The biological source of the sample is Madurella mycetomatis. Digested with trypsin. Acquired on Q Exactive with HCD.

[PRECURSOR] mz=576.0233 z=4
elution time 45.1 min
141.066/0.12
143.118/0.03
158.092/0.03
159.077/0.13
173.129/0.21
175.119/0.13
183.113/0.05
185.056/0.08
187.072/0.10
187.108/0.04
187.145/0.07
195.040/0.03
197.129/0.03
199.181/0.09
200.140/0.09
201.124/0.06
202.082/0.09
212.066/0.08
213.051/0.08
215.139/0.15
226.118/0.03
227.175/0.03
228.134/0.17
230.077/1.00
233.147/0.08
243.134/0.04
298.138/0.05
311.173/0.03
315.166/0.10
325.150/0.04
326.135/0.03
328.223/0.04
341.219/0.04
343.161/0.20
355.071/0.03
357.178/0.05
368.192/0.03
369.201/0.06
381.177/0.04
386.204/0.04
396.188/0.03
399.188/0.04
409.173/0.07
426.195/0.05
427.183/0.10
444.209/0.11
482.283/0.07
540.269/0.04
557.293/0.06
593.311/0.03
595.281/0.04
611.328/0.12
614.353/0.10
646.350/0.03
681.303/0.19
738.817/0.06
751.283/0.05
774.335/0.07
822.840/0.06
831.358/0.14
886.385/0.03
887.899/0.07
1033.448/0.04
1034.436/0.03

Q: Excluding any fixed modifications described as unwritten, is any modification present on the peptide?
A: Yes, report carbamidomethylation on C15.

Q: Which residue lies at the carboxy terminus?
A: R = arginine.

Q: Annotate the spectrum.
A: 681.303 = y11 2+, 228.134 = internal-GGI, 831.358 = y14 2+, 175.119 = y1, 159.077 = a2, 611.328 = y5, 187.072 = b2, 482.283 = y4, 887.899 = y15 2+, 774.335 = y13 2+, 822.840 = y14-NH3 2+, 369.201 = y3, 738.817 = y12 2+, 357.178 = internal-EGGI, 1033.448 = y8, 595.281 = y9 2+, 341.219 = internal-LLN, 158.092 = y1-NH3, 886.385 = y7, 593.311 = y5-H2O, 396.188 = b5-H2O

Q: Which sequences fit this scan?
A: GEGGILLNADGDRFC[Carbamidomethyl]DELGHR
Assignment confidence: 99%

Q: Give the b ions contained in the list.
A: b2.

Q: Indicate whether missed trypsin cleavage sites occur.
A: The number of missed sites is 1: after R13.